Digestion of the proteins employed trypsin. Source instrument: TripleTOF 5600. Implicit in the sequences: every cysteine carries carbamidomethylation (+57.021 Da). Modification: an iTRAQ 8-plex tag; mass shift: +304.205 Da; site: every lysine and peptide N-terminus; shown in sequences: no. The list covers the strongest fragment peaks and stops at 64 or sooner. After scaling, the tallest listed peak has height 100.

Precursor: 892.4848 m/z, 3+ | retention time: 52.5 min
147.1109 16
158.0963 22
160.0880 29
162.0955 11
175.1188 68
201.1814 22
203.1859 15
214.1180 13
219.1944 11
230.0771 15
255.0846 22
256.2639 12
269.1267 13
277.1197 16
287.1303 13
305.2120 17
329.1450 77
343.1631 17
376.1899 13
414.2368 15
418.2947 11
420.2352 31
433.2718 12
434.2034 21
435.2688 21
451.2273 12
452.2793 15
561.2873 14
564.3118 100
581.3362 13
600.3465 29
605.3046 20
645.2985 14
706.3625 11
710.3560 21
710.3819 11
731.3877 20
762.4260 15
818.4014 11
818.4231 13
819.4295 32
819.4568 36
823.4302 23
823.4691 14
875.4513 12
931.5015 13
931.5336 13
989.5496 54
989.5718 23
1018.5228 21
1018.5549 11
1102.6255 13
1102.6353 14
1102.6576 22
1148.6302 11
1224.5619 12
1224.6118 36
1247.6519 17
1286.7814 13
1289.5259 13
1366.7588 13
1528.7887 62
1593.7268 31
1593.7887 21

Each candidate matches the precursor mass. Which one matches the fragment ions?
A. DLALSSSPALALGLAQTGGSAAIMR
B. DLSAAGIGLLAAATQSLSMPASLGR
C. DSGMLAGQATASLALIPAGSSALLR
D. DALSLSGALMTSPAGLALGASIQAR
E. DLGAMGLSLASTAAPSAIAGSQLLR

Answer: B

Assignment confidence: 0.90
Identified fragments:
175.1188  y1
214.1180  int AAA
305.2120  cleaved tag
420.2352  b1
600.3465  y6
731.3877  y7
762.4260  b5
818.4231  y8
819.4568  b6
931.5015  y9
989.5496  b8
1018.5228  y10
1102.6353  b9
1247.6519  y12
1286.7814  b11